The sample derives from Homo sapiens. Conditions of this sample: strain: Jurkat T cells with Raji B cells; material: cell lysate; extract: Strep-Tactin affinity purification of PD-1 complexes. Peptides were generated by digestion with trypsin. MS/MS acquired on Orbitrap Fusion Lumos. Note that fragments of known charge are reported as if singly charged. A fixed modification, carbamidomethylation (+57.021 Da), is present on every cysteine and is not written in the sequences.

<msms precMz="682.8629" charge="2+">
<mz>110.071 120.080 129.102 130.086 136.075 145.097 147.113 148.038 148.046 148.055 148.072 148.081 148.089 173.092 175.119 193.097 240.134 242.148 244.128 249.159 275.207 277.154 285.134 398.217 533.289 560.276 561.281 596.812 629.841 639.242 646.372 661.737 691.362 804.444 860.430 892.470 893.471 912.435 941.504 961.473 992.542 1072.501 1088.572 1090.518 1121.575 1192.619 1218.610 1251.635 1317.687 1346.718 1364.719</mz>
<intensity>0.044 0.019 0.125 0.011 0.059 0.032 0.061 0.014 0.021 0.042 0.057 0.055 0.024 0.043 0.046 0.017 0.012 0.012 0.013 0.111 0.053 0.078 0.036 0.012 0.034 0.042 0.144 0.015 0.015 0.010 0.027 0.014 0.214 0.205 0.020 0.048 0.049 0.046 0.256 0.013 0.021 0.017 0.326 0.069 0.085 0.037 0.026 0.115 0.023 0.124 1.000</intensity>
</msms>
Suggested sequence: LYFHIGETEKK
Estimated confidence: 99%
Modifications: none
Precursor error: -1.7 ppm
Matched intensity: 76%
Cleavages seen: 9 of 10
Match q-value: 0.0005
Precursor neutral mass: 1363.711 Da
Residues the ladder does not order: G6-E7
Identified fragments:
  110.071 imm. H
  120.080 imm. F
  129.102 y1-H2O
  130.086 y1-NH3
  136.075 imm. Y
  147.113 y1
  249.159 a2
  275.207 y2
  277.154 b2
  285.134 internal FH
  398.217 internal FHI
  533.289 a4
  561.281 b4
  691.362 y6
  804.444 y7
  860.430 b7
  941.504 y8
  961.473 b8
  1072.501 b9-H2O
  1088.572 y9
  1090.518 b9
  1218.610 b10
  1251.635 y10
  1364.719 p